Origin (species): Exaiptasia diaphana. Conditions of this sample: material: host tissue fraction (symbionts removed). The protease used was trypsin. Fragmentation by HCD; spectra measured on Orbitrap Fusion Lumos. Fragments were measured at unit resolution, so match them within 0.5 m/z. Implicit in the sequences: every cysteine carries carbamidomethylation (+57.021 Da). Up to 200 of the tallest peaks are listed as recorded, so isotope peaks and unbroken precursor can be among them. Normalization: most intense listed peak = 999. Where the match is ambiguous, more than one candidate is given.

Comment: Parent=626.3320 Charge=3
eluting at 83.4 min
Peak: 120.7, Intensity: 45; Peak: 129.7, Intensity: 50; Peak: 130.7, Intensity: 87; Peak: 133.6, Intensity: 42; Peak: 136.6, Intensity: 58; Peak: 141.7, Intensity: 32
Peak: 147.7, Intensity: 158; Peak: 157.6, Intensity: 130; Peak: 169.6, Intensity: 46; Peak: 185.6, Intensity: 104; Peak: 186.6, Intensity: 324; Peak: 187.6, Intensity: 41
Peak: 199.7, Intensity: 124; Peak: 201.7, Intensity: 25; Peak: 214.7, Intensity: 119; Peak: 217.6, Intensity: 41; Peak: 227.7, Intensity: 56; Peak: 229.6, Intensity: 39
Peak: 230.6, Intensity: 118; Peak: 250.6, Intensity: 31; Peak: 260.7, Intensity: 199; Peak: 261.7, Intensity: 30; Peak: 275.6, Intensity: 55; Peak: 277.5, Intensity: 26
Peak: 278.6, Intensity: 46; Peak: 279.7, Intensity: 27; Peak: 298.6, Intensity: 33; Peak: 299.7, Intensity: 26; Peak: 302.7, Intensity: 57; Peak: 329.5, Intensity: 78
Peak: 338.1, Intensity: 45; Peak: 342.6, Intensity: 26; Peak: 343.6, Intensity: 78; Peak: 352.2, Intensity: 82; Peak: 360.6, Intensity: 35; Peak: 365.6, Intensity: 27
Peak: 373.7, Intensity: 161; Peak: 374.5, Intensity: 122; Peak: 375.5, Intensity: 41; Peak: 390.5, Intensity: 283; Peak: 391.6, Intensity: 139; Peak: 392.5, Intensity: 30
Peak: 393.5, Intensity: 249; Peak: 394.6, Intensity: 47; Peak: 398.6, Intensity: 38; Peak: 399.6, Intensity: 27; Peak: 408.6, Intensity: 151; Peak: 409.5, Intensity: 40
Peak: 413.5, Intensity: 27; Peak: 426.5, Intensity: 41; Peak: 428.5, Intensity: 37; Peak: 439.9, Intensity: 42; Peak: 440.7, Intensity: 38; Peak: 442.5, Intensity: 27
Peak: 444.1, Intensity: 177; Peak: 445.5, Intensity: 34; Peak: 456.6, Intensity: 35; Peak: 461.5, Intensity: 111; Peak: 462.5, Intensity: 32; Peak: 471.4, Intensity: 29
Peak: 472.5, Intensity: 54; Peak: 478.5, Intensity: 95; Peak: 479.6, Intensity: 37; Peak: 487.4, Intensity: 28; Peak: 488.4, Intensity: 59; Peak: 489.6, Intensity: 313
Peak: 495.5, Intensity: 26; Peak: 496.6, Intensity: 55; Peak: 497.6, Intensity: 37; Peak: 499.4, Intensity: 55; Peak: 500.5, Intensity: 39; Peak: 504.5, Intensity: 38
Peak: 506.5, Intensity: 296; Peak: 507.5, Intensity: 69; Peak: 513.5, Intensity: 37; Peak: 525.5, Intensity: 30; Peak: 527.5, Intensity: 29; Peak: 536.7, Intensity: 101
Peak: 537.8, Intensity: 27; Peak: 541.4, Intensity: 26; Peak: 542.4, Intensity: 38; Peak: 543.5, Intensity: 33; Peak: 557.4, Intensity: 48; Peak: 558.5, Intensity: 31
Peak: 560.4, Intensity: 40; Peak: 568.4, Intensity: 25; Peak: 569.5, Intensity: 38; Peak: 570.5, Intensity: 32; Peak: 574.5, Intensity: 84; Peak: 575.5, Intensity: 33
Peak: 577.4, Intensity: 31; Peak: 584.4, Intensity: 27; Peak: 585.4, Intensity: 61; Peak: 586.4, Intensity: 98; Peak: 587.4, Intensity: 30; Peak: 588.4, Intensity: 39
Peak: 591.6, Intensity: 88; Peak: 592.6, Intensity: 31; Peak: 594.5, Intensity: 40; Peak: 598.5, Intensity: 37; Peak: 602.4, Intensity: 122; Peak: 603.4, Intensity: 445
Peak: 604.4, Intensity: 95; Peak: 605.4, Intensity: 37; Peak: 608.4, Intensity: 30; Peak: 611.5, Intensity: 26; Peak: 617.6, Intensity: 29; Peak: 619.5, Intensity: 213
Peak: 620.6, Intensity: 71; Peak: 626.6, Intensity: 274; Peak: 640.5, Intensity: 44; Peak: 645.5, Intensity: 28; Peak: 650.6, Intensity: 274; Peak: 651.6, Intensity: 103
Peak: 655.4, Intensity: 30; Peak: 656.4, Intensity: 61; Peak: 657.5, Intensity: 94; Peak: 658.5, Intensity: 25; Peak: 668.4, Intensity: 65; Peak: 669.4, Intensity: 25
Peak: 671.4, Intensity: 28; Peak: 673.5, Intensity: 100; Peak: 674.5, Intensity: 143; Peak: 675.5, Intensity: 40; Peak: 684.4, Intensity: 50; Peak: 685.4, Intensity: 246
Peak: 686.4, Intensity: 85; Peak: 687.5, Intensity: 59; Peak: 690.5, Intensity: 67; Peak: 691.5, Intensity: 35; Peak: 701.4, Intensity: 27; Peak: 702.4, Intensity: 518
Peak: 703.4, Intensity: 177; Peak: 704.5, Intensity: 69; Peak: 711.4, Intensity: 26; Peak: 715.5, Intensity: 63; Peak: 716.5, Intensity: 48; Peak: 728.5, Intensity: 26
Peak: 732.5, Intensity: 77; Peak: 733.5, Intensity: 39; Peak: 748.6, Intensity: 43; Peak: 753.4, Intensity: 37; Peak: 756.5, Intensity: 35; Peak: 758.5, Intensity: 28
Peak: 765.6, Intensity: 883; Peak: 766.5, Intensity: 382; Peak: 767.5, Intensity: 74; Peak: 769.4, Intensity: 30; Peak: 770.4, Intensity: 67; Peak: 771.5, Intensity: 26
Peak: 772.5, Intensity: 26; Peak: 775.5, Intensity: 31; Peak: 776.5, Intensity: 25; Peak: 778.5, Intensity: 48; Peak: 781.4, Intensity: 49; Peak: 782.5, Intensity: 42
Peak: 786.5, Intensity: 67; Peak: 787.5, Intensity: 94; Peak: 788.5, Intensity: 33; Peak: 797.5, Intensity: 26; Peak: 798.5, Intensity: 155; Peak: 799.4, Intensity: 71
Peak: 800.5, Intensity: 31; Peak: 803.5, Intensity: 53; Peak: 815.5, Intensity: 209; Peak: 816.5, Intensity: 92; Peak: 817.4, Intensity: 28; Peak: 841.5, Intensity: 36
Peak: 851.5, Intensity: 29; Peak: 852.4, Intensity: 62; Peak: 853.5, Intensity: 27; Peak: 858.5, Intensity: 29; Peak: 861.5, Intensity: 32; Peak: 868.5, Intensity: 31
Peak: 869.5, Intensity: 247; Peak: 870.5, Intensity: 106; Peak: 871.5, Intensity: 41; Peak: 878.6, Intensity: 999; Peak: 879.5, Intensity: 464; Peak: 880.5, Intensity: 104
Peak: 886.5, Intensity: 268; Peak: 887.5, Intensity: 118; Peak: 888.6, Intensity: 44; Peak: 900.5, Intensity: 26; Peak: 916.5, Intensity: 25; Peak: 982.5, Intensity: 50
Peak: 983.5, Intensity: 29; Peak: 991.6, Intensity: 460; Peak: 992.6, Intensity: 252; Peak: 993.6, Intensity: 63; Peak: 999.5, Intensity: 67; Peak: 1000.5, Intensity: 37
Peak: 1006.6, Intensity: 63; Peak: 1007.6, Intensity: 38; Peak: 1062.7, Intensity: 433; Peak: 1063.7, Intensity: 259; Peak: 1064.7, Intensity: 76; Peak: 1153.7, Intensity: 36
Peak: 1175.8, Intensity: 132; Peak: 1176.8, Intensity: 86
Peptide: NVCNDVLALLDNYLIK
Probability correct: 99%
PTMs: only the fixed ones
Precursor mass error: -1.2 ppm
Explained intensity: 40%
Bond coverage: 9 of 15
Measured neutral mass: 1875.974 Da
Identified fragments: 130.7 y2 2+ | 650.6 y5 | 765.6 y6 | 878.6 y7 | 991.6 y8 | 1062.7 y9 | 1175.8 y10 | 488.4 b4 | 603.4 b5 | 702.4 b6 | 815.5 b7 | 886.5 b8 | 444.1 b8 2+ | 798.5 b7-NH3 | 787.5 a7 | 604.4 b5 isotope | 651.6 y5 isotope | 703.4 b6 isotope | 766.5 y6 isotope | 799.4 b7-NH3 isotope | 816.5 b7 isotope | 879.5 y7 isotope | 887.5 b8 isotope | 992.6 y8 isotope | 1063.7 y9 isotope | 1176.8 y10 isotope